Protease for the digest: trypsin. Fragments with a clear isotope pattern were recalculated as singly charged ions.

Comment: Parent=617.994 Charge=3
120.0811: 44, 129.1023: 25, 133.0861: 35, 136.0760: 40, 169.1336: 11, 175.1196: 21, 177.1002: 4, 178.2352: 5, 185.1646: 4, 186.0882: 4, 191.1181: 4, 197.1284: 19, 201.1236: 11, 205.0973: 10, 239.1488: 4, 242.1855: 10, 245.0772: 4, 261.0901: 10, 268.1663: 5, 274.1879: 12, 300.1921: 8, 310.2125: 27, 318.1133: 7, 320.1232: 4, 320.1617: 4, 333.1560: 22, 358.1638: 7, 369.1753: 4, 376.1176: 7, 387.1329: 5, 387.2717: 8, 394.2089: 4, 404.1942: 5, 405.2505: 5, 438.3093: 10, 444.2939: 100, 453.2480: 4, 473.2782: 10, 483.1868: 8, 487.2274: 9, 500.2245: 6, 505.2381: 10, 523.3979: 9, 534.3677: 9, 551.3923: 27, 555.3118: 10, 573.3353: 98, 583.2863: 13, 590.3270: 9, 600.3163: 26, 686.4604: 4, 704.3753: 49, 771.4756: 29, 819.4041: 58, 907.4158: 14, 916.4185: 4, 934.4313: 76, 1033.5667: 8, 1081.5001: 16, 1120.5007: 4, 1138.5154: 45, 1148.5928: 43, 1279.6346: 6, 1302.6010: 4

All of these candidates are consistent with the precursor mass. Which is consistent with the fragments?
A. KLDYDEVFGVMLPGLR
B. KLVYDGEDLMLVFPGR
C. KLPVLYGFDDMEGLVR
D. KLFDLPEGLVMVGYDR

C

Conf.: 99%
Assigned peaks: [(120.0811, "imm(F)"), (136.0760, "imm(Y)"), (169.1336, "internal PV-CO"), (175.1196, "y1"), (197.1284, "internal PV"), (205.0973, "internal GF"), (242.1855, "b2"), (261.0901, "internal ME"), (274.1879, "y2"), (310.2125, "internal LPV"), (318.1133, "internal MEG"), (320.1232, "internal GFD"), (376.1176, "internal DME"), (387.2717, "y3"), (438.3093, "b4"), (444.2939, "y4"), (473.2782, "internal PVLY"), (483.1868, "internal YGFD"), (523.3979, "a5"), (534.3677, "b5-NH3"), (551.3923, "b5"), (573.3353, "y5"), (704.3753, "y6"), (771.4756, "b7"), (819.4041, "y7"), (916.4185, "y8-H2O"), (934.4313, "y8"), (1033.5667, "b9"), (1081.5001, "y9"), (1120.5007, "y10-H2O"), (1138.5154, "y10"), (1148.5928, "b10"), (1279.6346, "b11")]